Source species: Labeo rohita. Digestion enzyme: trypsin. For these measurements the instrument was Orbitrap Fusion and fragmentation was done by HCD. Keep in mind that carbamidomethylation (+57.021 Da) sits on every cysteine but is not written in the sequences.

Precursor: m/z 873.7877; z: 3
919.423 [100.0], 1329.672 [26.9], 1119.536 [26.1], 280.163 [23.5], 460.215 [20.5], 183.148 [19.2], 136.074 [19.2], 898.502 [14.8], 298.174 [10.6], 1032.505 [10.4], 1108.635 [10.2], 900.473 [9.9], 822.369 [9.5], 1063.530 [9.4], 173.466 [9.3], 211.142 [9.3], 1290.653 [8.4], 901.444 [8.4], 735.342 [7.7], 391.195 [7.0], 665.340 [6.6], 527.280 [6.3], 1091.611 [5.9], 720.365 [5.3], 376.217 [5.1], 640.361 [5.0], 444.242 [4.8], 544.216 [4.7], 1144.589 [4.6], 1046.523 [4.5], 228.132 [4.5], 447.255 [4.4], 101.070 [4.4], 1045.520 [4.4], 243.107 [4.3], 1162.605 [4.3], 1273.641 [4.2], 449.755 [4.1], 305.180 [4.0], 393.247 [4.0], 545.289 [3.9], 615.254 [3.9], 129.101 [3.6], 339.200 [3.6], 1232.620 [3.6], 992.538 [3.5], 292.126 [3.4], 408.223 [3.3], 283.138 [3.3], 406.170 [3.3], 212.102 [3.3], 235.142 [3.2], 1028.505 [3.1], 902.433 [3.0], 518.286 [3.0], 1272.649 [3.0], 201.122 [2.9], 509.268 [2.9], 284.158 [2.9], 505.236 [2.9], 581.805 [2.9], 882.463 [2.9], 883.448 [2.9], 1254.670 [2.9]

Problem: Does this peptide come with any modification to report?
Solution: None to report.

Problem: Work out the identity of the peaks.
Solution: 305.180 y3+ +GTK; 376.217 y4+ +A; 447.255 y5+ +A; 518.286 y6+ +A; 735.342 y8+ +GC; 822.369 y9+ +S; 919.423 y10+ +P; 460.215 y10++; 1032.505 y11+ +L; 1119.536 y12+ +S; 1232.620 y13+ +I; 1329.672 y14+ +P; 665.340 y14++; 201.122 b2+ +LS; 444.242 b5+ +TAA; 545.289 b6+ +T; 900.473 b9+ +LNQ; 1063.530 b10+ +Y; 1162.605 b11+ +V; 1290.653 b12+ +Q; 129.101 y1-H2O+; 720.365 y15-H2O++; 284.158 b3-H2O+; 527.280 b6-H2O+; 640.361 b7-H2O+; 882.463 b9-H2O+; 883.448 b9-NH3+; 1045.520 b10-H2O+; 1144.589 b11-H2O+; 1272.649 b12-H2O+; 1273.641 b12-NH3+; 183.148 internal-PI-CO; 211.142 internal-PI; 228.132 internal-LN; 243.107 internal-NQ; 280.163 internal-PIS-H2O; 292.126 internal-QY; 298.174 internal-PIS; 339.200 internal-QPI; 391.195 internal-QYV; 406.170 internal-NQY; 505.236 internal-NQYV; 544.216 internal-PSGCAA; 101.070 imm Q; 136.074 imm Y; 1046.523 b10-H2O+ isotope

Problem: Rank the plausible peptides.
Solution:
1. LSTAATLNQYVQPISLPSGCAAAGTK [99%]
Looks chimeric with: KLAQQYFLVYQEPIPTGQLVQR (3+, m/z 873.82): 898.502 y8+; 1091.611 b9+; 1108.635 y10+; 1254.670 b10+